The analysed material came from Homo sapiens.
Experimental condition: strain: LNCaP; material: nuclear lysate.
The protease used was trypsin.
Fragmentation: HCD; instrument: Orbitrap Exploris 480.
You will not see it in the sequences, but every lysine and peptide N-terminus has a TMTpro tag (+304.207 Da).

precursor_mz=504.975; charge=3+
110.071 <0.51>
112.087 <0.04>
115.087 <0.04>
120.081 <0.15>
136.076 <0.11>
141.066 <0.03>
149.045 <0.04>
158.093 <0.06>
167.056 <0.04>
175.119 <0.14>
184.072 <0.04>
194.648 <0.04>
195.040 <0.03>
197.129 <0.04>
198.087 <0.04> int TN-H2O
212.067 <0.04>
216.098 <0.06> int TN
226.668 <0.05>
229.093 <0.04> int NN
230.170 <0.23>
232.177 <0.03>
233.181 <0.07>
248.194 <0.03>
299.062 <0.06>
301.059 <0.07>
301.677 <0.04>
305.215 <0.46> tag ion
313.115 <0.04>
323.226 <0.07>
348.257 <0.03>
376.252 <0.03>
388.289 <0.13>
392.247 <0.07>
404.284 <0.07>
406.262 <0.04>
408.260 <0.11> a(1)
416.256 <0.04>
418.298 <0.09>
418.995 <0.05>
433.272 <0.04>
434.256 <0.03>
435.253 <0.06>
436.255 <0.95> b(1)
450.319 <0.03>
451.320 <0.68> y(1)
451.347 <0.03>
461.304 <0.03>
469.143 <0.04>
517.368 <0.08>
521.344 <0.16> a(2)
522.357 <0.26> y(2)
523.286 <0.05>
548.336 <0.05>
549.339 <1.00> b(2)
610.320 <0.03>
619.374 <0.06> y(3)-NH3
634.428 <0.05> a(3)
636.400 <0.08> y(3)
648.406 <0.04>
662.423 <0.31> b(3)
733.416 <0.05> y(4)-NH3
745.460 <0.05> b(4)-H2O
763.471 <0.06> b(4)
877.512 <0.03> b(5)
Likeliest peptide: MLLTNNAK
Estimated confidence: 99%
Intensity explained: 59%; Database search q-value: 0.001; Species: Homo sapiens; Measured neutral mass: 1511.903 Da; Stretches of unproven order: none